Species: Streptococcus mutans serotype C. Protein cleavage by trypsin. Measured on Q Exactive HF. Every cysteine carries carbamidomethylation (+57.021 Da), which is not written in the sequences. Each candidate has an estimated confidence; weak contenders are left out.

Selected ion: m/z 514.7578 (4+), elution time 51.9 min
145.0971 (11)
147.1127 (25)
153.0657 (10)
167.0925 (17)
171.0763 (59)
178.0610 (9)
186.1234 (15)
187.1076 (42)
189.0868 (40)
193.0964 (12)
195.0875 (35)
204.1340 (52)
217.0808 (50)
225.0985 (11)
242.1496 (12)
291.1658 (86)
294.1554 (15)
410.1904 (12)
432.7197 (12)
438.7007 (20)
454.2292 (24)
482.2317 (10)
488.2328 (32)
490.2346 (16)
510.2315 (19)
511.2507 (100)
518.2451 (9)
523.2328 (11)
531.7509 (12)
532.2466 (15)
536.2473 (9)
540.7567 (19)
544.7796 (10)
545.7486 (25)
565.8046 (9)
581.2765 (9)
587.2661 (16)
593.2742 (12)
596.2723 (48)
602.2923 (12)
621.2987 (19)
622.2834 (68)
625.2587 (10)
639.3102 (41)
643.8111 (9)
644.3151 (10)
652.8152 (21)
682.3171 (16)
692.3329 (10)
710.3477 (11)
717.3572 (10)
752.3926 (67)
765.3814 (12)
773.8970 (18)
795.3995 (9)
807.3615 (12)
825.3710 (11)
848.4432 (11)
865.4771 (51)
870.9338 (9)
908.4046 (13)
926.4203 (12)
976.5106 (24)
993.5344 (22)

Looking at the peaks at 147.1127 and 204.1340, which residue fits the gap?
The spacing of 57.0213 matches glycine (G), whose residue mass is 57.0215.

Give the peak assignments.
- 147.1127: y1
- 204.1340: y2
- 291.1658: y3
- 454.2292: y4
- 511.2507: y5
- 639.3102: y6
- 752.3926: y7
- 865.4771: y8
- 993.5344: y9
- 565.8046: y10^2
- 773.8970: y14^2
- 870.9338: y16^2
- 217.0808: b2
- 510.2315: b5
- 926.4203: b9
- 532.2466: b10^2
- 596.2723: b11^2
- 652.8152: b12^2
- 186.1234: y2-H2O
- 187.1076: y2-NH3
- 621.2987: y6-H2O
- 622.2834: y6-NH3
- 848.4432: y8-NH3
- 976.5106: y9-NH3
- 765.3814: y14-NH3^2
- 908.4046: b9-H2O
- 523.2328: b10-H2O^2
- 587.2661: b11-H2O^2
- 643.8111: b12-H2O^2
- 189.0868: a2
- 482.2317: a5
- 167.0925: internal GH-CO
- 195.0875: internal GH
- 225.0985: internal SH
- 242.1496: internal QL
- 294.1554: internal VGH
- 644.3151: b12-H2O^2 M+1

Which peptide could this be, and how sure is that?
1) TDVGHTDISHQLLQGYSGK, 0.99

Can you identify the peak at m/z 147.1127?
Peak m/z 147.1127 -> y1: the last residue (K), charge 1+.

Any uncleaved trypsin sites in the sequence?
It has none.